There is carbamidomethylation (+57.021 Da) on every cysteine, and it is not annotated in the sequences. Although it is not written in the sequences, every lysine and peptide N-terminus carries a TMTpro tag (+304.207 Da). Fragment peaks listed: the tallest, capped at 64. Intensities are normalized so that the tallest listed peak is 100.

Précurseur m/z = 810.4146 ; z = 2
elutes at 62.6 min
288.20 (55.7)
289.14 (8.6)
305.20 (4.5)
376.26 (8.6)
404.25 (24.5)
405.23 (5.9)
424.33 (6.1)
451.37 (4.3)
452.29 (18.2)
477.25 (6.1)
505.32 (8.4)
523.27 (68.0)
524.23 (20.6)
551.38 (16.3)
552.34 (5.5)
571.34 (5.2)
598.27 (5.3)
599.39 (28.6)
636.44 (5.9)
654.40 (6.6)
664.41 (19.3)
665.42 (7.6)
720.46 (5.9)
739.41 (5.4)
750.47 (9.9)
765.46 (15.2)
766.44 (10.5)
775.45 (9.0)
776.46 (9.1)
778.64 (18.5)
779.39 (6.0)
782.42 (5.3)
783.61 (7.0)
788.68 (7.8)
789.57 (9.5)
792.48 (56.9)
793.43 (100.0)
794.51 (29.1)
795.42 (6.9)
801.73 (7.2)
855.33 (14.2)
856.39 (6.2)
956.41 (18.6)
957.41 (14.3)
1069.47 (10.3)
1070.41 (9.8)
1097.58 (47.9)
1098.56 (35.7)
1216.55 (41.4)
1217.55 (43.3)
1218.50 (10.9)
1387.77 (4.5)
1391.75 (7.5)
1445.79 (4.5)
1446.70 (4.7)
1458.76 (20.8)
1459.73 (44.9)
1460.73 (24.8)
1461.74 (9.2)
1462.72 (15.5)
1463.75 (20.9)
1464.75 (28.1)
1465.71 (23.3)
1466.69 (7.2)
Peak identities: {"y5": 523.27, "y8 +GCD": 855.33, "y9 +T": 956.41, "y10 +I": 1069.47, "y11 +F": 1216.55, "b1 +V": 404.25, "b2 +F": 551.38, "b3 +I": 664.41, "b4 +T": 765.46, "b7 +GCD": 1097.58, "b11": 1445.79, "y5-H2O": 505.32, "a1": 376.26, "a3": 636.44, "b1 13C": 405.23, "y5 13C": 524.23, "b2 13C": 552.34, "b3 13C": 665.42, "y8 13C": 856.39, "y9 13C": 957.41, "b7 13C": 1098.56, "b11 13C": 1446.70}
Likeliest peptide: VFITGCDSGFGR [99%]
Modifications: only the fixed ones
Formula: C65[13C]7H111N17[15N]2O21S
Calculated mass: 1618.8098 Da
Bonds covered: 6 of 11
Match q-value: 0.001
From protein: Retinol dehydrogenase 5 (RDH5, Q92781)
Location: 31-42
Measured neutral mass: 1618.815 Da
Termini: one end was not made by the enzyme
Order taken from the database: G5-D7, S8-G11

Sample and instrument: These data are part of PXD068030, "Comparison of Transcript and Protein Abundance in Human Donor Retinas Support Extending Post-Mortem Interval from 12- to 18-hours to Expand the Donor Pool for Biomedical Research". The material is from Homo sapiens. The sample: material: retina (macular punch inferior to fovea); mixed in multiplex: post-mortem interval 12 h and 18 h, 7 donors; fraction: high pH fraction 30% acetonitrile. The peptides come from proteins digested with trypsin. Note that the data were acquired on Orbitrap Eclipse with CID fragmentation. Fragment tolerance: 0.5 m/z.